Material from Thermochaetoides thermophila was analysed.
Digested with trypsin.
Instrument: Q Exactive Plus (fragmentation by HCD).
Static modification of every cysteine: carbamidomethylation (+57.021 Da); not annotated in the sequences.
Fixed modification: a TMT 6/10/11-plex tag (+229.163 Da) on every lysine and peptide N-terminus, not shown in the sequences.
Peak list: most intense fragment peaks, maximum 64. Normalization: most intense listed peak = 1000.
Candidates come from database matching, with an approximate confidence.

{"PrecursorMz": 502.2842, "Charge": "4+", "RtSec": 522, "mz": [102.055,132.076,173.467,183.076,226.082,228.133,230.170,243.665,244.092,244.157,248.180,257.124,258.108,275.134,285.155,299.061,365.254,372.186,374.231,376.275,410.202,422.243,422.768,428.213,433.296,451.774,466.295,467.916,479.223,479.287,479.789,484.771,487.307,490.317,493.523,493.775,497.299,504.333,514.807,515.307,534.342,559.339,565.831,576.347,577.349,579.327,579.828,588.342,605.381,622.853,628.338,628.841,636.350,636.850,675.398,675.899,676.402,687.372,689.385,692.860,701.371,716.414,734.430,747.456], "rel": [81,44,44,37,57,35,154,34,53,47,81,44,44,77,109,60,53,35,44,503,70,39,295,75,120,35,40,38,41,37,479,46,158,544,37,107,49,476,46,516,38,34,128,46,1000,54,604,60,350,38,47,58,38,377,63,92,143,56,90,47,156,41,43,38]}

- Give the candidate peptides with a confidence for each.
  KAADNAENETQK, secure

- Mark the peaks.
    102.055 imm. E
  226.082 internal-EN-H2O
  230.170 intact tag
  244.092 internal-EN
  244.157 y2-NH3²⁺
  258.108 internal-AAD
  365.254 b3²⁺
  376.275 y1
  422.768 b4²⁺
  479.789 b5²⁺
  487.307 y2-NH3
  504.333 y2
  515.307 b6²⁺
  579.828 b7²⁺
  605.381 y3
  628.338 b8-NH3²⁺
  628.841 b8-NH3²⁺ 13C
  636.850 b8²⁺
  692.860 b9-NH3²⁺
  701.371 b9²⁺
  716.414 y4-H2O
  734.430 y4

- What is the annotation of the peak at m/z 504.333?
  Peak at m/z 504.333, assigned y2: the last 2 residues (QK), charge 1+.

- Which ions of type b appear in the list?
  b3, b4, b5, b6, b7, b8 and b9.